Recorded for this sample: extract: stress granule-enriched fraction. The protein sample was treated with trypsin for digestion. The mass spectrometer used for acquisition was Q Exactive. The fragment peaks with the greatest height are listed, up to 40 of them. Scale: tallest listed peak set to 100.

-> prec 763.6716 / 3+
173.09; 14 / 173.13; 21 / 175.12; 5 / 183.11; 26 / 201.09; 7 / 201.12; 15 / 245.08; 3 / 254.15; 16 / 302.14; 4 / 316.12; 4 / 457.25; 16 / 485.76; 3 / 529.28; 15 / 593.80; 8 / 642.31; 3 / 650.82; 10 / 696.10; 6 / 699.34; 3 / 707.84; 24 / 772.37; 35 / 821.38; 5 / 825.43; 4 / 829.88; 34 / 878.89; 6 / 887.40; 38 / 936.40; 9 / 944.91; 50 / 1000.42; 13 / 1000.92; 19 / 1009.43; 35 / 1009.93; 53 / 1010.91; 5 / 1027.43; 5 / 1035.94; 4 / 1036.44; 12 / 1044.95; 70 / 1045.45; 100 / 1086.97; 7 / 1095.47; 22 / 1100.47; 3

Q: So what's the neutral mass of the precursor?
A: 2287.993 Da, calculated as (m/z − 1.00728) × 3.

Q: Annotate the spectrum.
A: 173.09 = int. TA, 173.13 = a2, 175.12 = y1, 183.11 = b2-18, 201.09 = int. AE, 201.12 = b2, 245.08 = int. ED, 254.15 = b3-18, 302.14 = int. TAE, 316.12 = int. AED, 457.25 = y5, 485.76 = y9^2, 529.28 = y10^2, 593.80 = y11^2, 642.31 = y12-17^2, 650.82 = y12^2, 699.34 = y13-17^2, 707.84 = y13^2, 772.37 = y14^2, 825.43 = y8-17, 829.88 = y15^2, 887.40 = y16^2, 936.40 = y17-17^2, 944.91 = y17^2, 1000.42 = y18-18^2, 1000.92 = y18-17^2, 1009.43 = y18^2, 1009.93 = y18^2 isotope, 1035.94 = y19-18^2, 1036.44 = y19-17^2, 1044.95 = y19^2, 1045.45 = y19^2 isotope, 1086.97 = y20-17^2, 1095.47 = y20^2

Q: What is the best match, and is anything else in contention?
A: VTAEDDDENNESQTQRPGGAR - 99%

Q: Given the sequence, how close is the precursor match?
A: The calculated m/z is 763.6707, so the error is +1.2 ppm.

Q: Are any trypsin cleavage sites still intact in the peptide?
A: Missed cleavages: none.